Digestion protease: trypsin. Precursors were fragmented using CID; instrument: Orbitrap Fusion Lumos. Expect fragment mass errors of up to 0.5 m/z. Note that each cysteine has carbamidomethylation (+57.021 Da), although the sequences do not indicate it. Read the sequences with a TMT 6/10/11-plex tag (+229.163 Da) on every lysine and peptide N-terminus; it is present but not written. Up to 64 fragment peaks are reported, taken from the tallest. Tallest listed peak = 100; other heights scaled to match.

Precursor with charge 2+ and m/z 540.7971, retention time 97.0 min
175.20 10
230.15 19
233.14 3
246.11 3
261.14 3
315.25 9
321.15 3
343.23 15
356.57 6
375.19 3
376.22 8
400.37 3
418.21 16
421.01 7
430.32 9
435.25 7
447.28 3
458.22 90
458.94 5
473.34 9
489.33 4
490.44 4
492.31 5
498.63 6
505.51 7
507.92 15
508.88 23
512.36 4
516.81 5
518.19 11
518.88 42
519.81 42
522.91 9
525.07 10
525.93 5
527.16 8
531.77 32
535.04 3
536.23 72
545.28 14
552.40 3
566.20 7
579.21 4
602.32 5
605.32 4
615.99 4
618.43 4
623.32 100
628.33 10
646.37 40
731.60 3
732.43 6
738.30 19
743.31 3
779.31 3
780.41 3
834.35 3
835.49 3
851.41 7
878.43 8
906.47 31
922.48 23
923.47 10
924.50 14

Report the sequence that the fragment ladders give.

Precursor neutral mass is 1079.580 Da (m/z 540.7971, charge state 2+).

The y ladder begins at 19.018 (water plus a proton) and is read from the C-terminus:
y1 175.20: +156.18 = R
y3 435.25: +260.05 = a gap that could be E + M, or F + L/I, or L/I + M(+15.99), or P + Y
y4 536.23: +100.98 = T
y5 623.32: +87.09 = S
y6 738.30: +114.98 = D
Subtracting the last y ion from MH+: 342.29 = L/I with the terminal +229.16

Reading from the N-terminal end, the b series starts at a proton (1.007):
b1 343.23: +342.22 = L/I with the terminal +229.16
b2 458.22: +114.99 = D
b3 545.28: +87.06 = S
b4 646.37: +101.09 = T
b5 743.31: +96.94 = P
b6 906.47: +163.16 = Y
How far from the last b ion to MH+ minus water? 156.11 = R

The spectrum is assigned to IDSTPYR, calculated mass 1079.581 Da. The masses do not tell L from I, so that choice is not read from the ladders.

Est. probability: 99%
Peak assignments:
175.20,y1
315.25,a1
321.15,y2-NH3
343.23,b1
418.21,y3-NH3
430.32,a2
435.25,y3
458.22,b2
518.19,y4-H2O
531.77,p-H2O^2
536.23,y4
545.28,b3
605.32,y5-H2O
623.32,y5
628.33,b4-H2O
646.37,b4
738.30,y6
743.31,b5
878.43,a6
906.47,b6